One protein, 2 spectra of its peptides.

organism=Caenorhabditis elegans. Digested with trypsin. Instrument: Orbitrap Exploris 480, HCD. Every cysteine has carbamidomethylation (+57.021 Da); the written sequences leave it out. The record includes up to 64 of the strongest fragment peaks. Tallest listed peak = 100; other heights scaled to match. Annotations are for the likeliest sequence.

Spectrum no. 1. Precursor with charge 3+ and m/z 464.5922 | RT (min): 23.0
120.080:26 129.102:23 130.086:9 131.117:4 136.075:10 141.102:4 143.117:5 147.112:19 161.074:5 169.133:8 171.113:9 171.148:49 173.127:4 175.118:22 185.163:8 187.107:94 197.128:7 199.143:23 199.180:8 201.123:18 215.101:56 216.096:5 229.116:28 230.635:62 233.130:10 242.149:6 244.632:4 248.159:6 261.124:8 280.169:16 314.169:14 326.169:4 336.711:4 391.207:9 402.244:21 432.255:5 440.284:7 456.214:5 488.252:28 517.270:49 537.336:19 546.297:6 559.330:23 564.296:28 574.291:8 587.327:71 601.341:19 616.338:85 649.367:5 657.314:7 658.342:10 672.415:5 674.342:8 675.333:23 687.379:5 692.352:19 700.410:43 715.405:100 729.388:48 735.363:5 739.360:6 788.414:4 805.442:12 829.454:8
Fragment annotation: 147.112 y1, 248.159 y2, 564.296 y5, 692.352 y6, 805.442 y7, 391.207 b3, 244.632 b4(2+), 587.327 b5, 700.410 b6, 129.102 y1-H2O, 130.086 y1-NH3, 674.342 y6-H2O, 675.333 y6-NH3, 788.414 y7-NH3, 559.330 a5, 672.415 a6, 120.080 imm. F
ID: FRSPVLQTNTTK
Estimated confidence: 0.99
Competing matches: -

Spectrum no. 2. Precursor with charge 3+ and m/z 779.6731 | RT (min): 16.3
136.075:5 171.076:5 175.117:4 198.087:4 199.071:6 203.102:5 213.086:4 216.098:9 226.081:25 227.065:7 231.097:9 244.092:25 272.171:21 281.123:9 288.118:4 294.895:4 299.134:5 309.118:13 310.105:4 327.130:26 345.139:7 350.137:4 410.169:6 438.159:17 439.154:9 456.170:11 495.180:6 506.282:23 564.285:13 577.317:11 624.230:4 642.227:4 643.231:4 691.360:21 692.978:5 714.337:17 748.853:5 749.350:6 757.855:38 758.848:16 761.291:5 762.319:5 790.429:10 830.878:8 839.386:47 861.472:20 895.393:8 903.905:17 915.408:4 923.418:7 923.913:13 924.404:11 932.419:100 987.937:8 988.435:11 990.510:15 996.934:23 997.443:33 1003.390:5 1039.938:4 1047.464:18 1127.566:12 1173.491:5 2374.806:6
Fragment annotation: 175.117 y1, 272.171 y2, 506.282 y4, 577.317 y5, 691.360 y6, 790.429 y7, 861.472 y8, 990.510 y9, 1127.566 y10, 564.285 y10(2+), 714.337 y13(2+), 757.855 y14(2+), 839.386 y15(2+), 903.905 y16(2+), 932.419 y17(2+), 996.934 y18(2+), 1047.464 y19(2+), 244.092 b2, 345.139 b3, 748.853 y14-H2O(2+), 830.878 y15-NH3(2+), 895.393 y16-NH3(2+), 923.418 y17-H2O(2+), 923.913 y17-NH3(2+), 987.937 y18-H2O(2+), 988.435 y18-NH3(2+), 226.081 b2-H2O, 227.065 b2-NH3, 327.130 b3-H2O, 456.170 b4-H2O, 216.098 a2, 203.102 int. TE-CO, 213.086 int. TE-H2O, 231.097 int. TE, 288.118 int. TEG, 136.075 imm. Y, 749.350 y14-H2O(2+) M+1, 997.443 y18(2+) M+1
ID: ENTEGEYSGNEHEAVNAPHPR
Estimated confidence: 0.99
Competing matches: -

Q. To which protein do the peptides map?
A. Isocitrate dehydrogenase [NAD] subunit, mitochondrial (idhg-1, Q20049).

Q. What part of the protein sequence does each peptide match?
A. FRSPVLQTNTTK (33-44), ENTEGEYSGNEHEAVNAPHPR (165-185).

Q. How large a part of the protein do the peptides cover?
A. They cover 33 of 396 residues (8%).